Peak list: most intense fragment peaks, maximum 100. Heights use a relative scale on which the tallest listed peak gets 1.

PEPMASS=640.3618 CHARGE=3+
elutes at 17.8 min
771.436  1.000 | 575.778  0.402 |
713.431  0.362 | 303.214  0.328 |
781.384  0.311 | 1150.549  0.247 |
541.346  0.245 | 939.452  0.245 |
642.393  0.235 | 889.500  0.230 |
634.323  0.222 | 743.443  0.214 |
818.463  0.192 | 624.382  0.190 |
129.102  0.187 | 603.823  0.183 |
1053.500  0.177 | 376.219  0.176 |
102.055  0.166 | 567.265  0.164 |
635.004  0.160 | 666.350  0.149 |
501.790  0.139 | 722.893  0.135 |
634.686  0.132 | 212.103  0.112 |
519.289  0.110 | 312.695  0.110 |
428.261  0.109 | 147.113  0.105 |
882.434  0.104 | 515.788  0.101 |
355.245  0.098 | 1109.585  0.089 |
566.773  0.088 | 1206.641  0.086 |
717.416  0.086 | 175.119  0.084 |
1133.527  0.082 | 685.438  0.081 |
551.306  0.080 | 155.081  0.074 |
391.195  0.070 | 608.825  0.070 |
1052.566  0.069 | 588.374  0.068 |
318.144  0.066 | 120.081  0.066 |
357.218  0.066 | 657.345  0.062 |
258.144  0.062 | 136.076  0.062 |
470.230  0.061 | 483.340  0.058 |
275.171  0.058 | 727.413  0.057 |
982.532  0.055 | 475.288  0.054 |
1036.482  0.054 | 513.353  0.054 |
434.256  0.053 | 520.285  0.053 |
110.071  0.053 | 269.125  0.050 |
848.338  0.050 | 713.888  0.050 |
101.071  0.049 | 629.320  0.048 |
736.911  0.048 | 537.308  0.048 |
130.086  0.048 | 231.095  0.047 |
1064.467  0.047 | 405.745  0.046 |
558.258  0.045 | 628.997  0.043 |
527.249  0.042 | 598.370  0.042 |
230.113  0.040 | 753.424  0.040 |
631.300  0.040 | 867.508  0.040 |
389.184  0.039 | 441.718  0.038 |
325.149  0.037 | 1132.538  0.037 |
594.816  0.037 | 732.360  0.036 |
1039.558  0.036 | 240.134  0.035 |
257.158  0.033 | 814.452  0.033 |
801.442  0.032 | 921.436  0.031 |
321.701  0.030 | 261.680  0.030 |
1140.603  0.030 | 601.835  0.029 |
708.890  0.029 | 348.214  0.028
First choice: RVVKTEPGYATELVTQK
ID confidence: confident
PTMs: none
Share of listed intensity explained: 36%
Backbone bonds with an ion: 13 of 16
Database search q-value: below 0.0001
Protein match: Sulfatase (Amuc_1033, B2UQX4)
Location: 181-197
Peak labels:
101.071 imm. Q
102.055 imm. E
120.081 b2-NH3(2+)
129.102 y1-H2O
130.086 y1-NH3
136.076 imm. Y
147.113 y1
258.144 y2-NH3
275.171 y2
318.144 internal-PGY
348.214 b6-H2O(2+)
355.245 b3
357.218 b6(2+)
376.219 y3
389.184 internal-PGYA
405.745 b7(2+)
434.256 b8(2+)
475.288 y4
483.340 b4
515.788 b9(2+)
551.306 b10(2+)
588.374 y5
594.816 y11-H2O(2+)
601.835 b11(2+)
603.823 y11(2+)
634.686 p-NH3(3+)
657.345 b12-H2O(2+)
666.350 b12(2+)
685.438 a6
713.431 b6
713.888 b13-H2O(2+)
717.416 y6
722.893 b13(2+)
801.442 y7-NH3
818.463 y7
867.508 b8
889.500 y8
1052.566 y9
1109.585 y10
1206.641 y11
Probable second peptide in the scan: RIASITEPNGTFDTDKR [z=3] - y1 175.119, y2 303.214, b4 428.261, y4 519.289, b5 541.346, b6 642.393, b7 771.436, y6 781.384, y7 882.434, y8 939.452, b9 982.532, b10 1039.558, y9 1053.500, b11 1140.603, y10 1150.549

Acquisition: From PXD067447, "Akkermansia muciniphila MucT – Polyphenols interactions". In terms of species, the sample is from Akkermansia muciniphila ATCC BAA-835. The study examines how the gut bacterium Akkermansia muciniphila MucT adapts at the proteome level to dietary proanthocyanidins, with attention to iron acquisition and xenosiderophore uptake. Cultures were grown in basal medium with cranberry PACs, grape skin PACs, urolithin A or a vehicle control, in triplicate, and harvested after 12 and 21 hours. The sample: strain: MucT (ATCC BAA-835); material: cells; medium: basal medium; treatment: vehicle control; time: 21 h. Protein digestion was performed with trypsin. MS instrument: Orbitrap Exploris 480 | fragmentation: HCD.